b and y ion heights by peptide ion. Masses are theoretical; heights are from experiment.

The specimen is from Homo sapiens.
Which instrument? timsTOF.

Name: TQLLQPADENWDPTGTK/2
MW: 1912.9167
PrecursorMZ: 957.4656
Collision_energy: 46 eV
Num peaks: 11
230.114 100 b2
343.198 54 b3
456.282 35 b4
503.282 49 y5
584.340 61 b5
804.389 72 y7
1047.474 34 y9
1233.538 44 y11
1330.591 35 y12
1411.649 8 b12
1684.818 8 y15

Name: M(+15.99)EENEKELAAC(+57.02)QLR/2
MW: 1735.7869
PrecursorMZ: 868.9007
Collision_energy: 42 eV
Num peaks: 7
576.292 47 y4
647.329 42 y5
649.213 100 b5
718.366 50 y6
906.351 38 b7
960.493 32 y8
1019.435 38 b8

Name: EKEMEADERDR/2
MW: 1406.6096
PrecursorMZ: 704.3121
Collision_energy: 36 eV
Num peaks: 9
518.228 56 b4
575.290 63 y4
647.271 65 b5
718.308 48 b6
761.354 100 y6
890.396 13 y7
1021.437 56 y8
1150.479 33 y9
1233.505 49 b10